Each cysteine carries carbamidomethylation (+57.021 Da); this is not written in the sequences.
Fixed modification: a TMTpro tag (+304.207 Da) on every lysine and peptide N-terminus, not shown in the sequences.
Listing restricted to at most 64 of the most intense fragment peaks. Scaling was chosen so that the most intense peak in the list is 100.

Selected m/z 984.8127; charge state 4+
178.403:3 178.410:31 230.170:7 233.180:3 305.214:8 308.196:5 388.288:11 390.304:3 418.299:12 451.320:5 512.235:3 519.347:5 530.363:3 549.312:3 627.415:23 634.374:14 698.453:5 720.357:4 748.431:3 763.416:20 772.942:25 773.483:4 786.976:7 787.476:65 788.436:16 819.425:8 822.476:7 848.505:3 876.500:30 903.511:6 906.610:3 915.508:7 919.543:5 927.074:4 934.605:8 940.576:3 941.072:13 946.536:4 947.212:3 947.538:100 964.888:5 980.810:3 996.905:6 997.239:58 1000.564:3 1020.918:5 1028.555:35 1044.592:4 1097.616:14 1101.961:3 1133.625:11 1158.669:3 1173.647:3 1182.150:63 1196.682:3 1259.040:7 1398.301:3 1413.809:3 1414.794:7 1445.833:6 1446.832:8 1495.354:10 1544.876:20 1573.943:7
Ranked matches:
  LTDELAPPKPPLPEGEVPPPRPPPPEEK [99%]
Modifications: only the fixed ones | Calculated monoisotopic mass: 3935.2230 Da | Explained intensity: 83% | Backbone bonds with an ion: 18 of 27 | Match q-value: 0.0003 | Protein's organism: Homo sapiens | Precursor neutral mass: 3935.222 Da | Residues the ladder does not order: P11-L12, P13-E14, G15-E16, P18-R21, P24-E27
Assigned peaks:
178.403 3 none
178.410 31 none
230.170 7 none
233.180 3 none
305.214 8 tag ion
308.196 5 int(PPL)
388.288 11 none
390.304 3 a1+
418.299 12 b1+
451.320 5 y1+
512.235 3 int(PEGEV)
519.347 5 b2+
530.363 3 int(PK)
549.312 3 y7++
627.415 23 int(PPK)
634.374 14 b3+
698.453 5 int(APPK)
720.357 4 none
748.431 3 none
763.416 20 b4+
772.942 25 y11++
773.483 4 none
786.976 7 none
787.476 65 b9++
788.436 16 y19+++
819.425 8 none
822.476 7 y12++
848.505 3 a5+
876.500 30 b5+
903.511 6 y5+
906.610 3 none
915.508 7 y14++
919.543 5 a6+
927.074 4 none
934.605 8 int(PPKPPL)
940.576 3 none
941.072 13 b12++
946.536 4 none
947.212 3 b21+++
947.538 100 b6+
964.888 5 y21+++
980.810 3 none
996.905 6 none
997.239 58 y22+++
1000.564 3 y6+
1020.918 5 y23+++
1028.555 35 y16++
1044.592 4 b7+
1097.616 14 y7+
1101.961 3 none
1133.625 11 y18++
1158.669 3 none
1173.647 3 y27+++
1182.150 63 y19++
1196.682 3 b17++
1259.040 7 none
1398.301 3 y20++
1413.809 3 none
1414.794 7 none
1445.833 6 none
1446.832 8 y21++
1495.354 10 y22++
1544.876 20 y11+
1573.943 7 b9+

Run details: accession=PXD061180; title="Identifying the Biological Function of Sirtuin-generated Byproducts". The sample material stems from Homo sapiens. Sample conditions: strain: HCT116; material: cell lysate; extract: soluble fraction after 48-58 °C heat gradient; multiplexed treatments: water control, O-acetyl-ADP-ribose, ADP-ribose, nicotinamide, NAD, AMP (1 mM each). Protein digestion was performed with trypsin. The measurements used Orbitrap Fusion Lumos as the mass spectrometer and HCD for fragmentation.